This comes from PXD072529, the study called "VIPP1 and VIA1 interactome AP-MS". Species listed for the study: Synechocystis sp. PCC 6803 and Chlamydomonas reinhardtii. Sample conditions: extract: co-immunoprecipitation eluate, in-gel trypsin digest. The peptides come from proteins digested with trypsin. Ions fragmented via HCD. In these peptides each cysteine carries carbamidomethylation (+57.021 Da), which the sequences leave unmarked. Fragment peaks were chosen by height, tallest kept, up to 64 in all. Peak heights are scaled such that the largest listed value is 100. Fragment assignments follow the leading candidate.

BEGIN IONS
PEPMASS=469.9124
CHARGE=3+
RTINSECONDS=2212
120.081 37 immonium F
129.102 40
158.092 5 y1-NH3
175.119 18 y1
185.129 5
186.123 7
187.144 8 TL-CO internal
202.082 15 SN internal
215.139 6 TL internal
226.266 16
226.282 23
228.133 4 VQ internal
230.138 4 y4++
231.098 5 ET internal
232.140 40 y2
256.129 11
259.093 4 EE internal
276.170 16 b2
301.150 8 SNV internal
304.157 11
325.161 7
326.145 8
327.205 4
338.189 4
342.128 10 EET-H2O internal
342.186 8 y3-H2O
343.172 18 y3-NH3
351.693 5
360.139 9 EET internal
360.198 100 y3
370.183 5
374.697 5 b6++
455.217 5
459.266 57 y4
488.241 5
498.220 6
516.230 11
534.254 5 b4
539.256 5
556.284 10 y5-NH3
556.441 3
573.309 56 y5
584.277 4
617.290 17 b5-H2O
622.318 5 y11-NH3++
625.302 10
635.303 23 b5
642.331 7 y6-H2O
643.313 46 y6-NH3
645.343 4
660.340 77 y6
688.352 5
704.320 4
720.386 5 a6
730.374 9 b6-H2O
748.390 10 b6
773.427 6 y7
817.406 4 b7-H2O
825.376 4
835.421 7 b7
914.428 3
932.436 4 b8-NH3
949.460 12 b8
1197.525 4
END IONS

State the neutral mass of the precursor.
That works out to 1406.715 Da: (m/z − 1.00728) × 3.

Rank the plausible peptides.
FKEETLSNVQGR
Probability: 95%